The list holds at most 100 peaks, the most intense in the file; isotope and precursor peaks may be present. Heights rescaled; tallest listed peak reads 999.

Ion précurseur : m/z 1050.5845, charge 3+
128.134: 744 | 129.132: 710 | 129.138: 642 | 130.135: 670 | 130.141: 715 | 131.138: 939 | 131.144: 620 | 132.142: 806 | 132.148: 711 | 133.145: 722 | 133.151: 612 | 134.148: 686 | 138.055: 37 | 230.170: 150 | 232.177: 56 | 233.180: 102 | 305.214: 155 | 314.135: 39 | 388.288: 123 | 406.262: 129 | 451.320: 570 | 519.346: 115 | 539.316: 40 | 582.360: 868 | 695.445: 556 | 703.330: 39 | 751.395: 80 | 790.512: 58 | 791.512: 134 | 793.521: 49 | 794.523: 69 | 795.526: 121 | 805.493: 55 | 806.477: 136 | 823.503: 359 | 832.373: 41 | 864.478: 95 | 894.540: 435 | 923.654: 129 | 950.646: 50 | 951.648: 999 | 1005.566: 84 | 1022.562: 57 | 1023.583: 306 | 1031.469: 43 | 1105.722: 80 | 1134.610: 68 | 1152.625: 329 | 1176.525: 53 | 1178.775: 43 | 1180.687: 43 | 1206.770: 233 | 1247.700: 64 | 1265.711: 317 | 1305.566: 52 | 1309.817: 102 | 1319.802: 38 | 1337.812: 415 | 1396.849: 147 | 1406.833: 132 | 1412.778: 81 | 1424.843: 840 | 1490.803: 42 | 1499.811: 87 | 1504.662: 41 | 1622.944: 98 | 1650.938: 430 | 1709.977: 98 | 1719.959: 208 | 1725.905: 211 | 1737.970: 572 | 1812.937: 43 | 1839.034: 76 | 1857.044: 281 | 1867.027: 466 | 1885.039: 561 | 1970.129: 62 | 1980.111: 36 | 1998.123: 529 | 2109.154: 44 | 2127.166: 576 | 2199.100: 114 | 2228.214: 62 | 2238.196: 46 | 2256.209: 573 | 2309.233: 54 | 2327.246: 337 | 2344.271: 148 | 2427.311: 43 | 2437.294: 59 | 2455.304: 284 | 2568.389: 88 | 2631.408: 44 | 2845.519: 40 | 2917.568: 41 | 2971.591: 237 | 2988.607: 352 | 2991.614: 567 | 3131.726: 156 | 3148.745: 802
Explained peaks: 451.320 y1 +K(tmtpro), 582.360 y2 +M, 695.445 y3 +I, 823.503 y4 +Q, 894.540 y5 +A, 1023.583 y6 +E, 1152.625 y7 +E, 1265.711 y8 +L, 1412.778 y9 +F, 1499.811 y10 +S, 1725.905 y12 +PE, 1812.937 y13 +S, 2199.100 y17, 2631.408 y18 +K(tmtpro), 406.262 b1 +(tmtpro)-T, 519.346 b2 +L, 951.648 b3 +K(tmtpro), 1105.722 b5 +PG, 1206.770 b6 +T, 1337.812 b7 +M, 1424.843 b8 +S, 1650.938 b10 +PE, 1737.970 b11 +S, 1885.039 b12 +F, 1998.123 b13 +L, 2127.166 b14 +E, 2256.209 b15 +E, 2327.246 b16 +A, 2455.304 b17 +Q, 2568.389 b18 +I, 805.493 y4-H2O, 806.477 y4-NH3, 1005.566 y6-H2O, 1134.610 y7-H2O, 1247.700 y8-H2O, 1319.802 b7-H2O, 1406.833 b8-H2O, 1719.959 b11-H2O, 1867.027 b12-H2O, 1980.111 b13-H2O, 2109.154 b14-H2O, 2238.196 b15-H2O, 2309.233 b16-H2O, 2437.294 b17-H2O, 923.654 a3, 1178.775 a6, 1309.817 a7, 1396.849 a8, 1622.944 a10, 1709.977 a11, 1857.044 a12, 1970.129 a13, 2228.214 a15, 2427.311 a17, 314.135 int SPE, 703.330 int PESFLE, 305.214 tag ion, 128.134 tag reporter, 129.132 tag reporter, 129.138 tag reporter, 130.135 tag reporter, 130.141 tag reporter, 131.138 tag reporter, 131.144 tag reporter, 132.142 tag reporter, 132.148 tag reporter, 133.145 tag reporter, 133.151 tag reporter, 134.148 tag reporter
What it could be:
  (tmtpro)-TLK(tmtpro)PGTMSPESFLEEAQIMK(tmtpro), 0.99
PTMs: a TMTpro tag on the N-terminus, a TMTpro tag on K3 and a TMTpro tag on K20; Calculated monoisotopic mass: 3148.7334 Da; Cleavages seen: 17 of 19; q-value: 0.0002; From protein: Tyrosine-protein kinase Fyn (Fyn, Q62844); Position in protein: 300-319; Organism: Rattus norvegicus; Precursor neutral mass: 3148.732 Da

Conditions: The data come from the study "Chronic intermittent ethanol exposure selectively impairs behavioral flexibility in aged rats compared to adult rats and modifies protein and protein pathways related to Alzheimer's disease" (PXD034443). The specimen is from Rattus norvegicus. The proteins were cleaved with trypsin. Mass spectrometer used: Q Exactive HF.